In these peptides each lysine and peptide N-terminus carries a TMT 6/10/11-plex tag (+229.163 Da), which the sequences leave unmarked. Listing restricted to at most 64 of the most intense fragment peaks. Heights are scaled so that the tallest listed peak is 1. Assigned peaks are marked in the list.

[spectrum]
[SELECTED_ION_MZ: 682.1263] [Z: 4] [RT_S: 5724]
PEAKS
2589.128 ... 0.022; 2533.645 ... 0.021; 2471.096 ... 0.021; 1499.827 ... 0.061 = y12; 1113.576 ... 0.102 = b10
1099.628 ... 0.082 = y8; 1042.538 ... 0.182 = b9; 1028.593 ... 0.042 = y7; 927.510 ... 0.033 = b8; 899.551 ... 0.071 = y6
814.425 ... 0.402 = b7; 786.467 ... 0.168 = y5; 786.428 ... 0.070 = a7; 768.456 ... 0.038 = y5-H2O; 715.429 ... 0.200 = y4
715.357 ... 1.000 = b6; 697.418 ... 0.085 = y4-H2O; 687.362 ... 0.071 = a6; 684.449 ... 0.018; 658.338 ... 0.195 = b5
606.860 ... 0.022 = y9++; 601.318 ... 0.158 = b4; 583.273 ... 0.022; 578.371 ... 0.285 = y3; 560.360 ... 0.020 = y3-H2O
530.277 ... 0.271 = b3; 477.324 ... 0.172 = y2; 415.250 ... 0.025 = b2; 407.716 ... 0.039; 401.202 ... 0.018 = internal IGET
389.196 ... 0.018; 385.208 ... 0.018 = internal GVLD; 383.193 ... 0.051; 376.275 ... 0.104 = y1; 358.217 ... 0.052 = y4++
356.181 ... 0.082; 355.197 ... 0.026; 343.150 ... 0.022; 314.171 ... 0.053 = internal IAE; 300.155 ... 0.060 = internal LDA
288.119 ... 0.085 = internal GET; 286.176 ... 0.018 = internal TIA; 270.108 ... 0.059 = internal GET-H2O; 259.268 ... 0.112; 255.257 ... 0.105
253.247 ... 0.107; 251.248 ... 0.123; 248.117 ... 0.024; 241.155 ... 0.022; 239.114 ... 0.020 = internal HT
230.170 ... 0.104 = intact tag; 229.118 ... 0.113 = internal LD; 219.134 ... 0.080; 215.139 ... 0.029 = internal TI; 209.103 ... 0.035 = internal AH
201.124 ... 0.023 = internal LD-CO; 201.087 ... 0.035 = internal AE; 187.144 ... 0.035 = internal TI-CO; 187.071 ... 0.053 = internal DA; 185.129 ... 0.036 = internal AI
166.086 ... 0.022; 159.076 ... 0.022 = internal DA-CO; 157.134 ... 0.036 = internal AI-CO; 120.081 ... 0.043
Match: GQDAGGVLDAIGETIAEIAHTTK
Assignment confidence: 0.99
Modified residues: only the fixed ones
Elemental formula: C112[13C]8H199N29[15N]2O40
Monoisotopic mass: 2724.4700 Da
Error: +2.2 ppm
Bonds covered: 19 of 22
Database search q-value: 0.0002

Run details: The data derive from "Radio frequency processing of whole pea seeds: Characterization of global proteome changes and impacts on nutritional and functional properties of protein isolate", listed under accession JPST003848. The origin of the sample is Lathyrus oleraceus subsp. oleraceus. Sample details: material: seed protein isolate. Digestion enzyme: trypsin. Instrument = Q Exactive.